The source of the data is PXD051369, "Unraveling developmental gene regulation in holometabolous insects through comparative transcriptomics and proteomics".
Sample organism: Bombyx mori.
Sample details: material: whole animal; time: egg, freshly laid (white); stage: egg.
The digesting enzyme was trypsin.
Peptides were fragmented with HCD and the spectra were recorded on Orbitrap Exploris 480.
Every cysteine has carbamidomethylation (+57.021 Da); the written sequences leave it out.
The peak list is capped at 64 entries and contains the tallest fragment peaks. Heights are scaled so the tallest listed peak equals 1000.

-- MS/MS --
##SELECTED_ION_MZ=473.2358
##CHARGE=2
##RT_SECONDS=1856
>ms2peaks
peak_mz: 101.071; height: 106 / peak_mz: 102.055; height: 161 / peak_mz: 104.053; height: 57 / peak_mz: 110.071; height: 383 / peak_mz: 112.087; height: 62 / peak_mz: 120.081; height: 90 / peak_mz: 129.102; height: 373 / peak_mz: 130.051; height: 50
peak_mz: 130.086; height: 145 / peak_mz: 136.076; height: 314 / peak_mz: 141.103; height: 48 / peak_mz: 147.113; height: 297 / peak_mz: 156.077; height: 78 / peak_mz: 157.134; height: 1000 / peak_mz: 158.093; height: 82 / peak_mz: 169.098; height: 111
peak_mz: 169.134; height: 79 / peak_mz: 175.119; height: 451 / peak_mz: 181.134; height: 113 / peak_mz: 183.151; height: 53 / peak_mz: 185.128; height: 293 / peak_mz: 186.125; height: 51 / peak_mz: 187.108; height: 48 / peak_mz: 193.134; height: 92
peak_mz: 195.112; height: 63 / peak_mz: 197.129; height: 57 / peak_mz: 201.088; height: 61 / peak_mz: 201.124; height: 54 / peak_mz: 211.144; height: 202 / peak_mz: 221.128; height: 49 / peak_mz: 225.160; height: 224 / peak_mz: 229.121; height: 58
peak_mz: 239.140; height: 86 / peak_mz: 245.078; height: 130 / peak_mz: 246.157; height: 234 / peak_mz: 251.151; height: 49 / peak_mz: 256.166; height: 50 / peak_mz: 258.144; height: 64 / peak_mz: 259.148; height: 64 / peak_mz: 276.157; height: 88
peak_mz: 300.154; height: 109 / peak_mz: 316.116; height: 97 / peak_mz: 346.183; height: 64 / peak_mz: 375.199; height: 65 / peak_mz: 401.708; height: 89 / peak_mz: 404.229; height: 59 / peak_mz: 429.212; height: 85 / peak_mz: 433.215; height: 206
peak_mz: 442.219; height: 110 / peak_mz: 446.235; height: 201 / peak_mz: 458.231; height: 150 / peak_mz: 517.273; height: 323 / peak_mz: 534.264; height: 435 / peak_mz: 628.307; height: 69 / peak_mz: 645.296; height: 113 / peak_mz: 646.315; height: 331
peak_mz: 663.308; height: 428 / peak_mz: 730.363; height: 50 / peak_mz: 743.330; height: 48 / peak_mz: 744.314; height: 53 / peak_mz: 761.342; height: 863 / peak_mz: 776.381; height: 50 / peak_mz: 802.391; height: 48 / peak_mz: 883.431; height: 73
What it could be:
1. ALDEAAEAR [99%]
Modified residues: none
Formula: C38H64N12O16
Calculated monoisotopic mass: 944.4563 Da
Precursor error: +0.8 ppm
Matched intensity: 47%
Observed mass: 944.457 Da
Order taken from the database: A1-L2
Peak annotations: 102.055 = immonium E, 112.087 = immonium R-NH3, 157.134 = a2, 158.093 = y1-NH3, 175.119 = y1, 185.128 = b2, 201.088 = int(EA), 201.124 = int(LD-CO), 229.121 = int(LD), 245.078 = int(DE), 246.157 = y2, 300.154 = b3, 316.116 = int(DEA), 375.199 = y3, 429.212 = y4-NH3, 446.235 = y4, 517.273 = y5, 628.307 = y6-H2O, 646.315 = y6, 743.330 = y7-H2O, 744.314 = y7-NH3, 761.342 = y7